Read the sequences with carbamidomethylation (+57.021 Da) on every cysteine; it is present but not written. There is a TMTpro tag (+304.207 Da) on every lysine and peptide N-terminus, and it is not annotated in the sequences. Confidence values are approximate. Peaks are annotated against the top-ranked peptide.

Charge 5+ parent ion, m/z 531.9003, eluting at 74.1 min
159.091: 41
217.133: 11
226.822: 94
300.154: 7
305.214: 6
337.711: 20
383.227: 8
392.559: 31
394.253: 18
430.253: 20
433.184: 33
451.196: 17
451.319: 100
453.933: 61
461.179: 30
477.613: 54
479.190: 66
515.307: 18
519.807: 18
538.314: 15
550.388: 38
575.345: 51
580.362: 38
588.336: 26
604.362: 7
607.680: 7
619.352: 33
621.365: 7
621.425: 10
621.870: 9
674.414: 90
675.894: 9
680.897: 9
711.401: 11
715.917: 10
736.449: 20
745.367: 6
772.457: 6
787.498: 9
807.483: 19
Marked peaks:
imm W	159.091
cleaved tag	305.214
b(5) 3+	392.559
b(6) 3+	430.253
y(1)	451.319
b(7) 3+	453.933
b(8) 3+	477.613
b(9) 3+	515.307
b(4) 2+	519.807
y(2)	580.362
b(5) 2+	588.336
y(3)	711.401
b(8) 2+	715.917
b(9) 2+	772.457
Likeliest peptide: GEKDHLAALSQWMEK
ID confidence: 99%
Modified residues: only the fixed ones
Theoretical neutral mass: 2654.4672 Da
Explained intensity: 41%
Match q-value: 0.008
Source protein: Asparaginase (Bd2485, Q6MKB9)
Residues: 112-126
Taxon: Bdellovibrio bacteriovorus

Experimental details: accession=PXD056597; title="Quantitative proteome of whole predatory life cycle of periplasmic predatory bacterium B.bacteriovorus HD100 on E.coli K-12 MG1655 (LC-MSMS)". Species of origin: Bdellovibrio bacteriovorus HD100. The sample: strain: HD100 and K-12 MG1655; material: cell pellet; genotype: wild type; medium: Ca/HEPES buffer. Cleaved with trypsin. For these measurements the instrument was Orbitrap Fusion Lumos.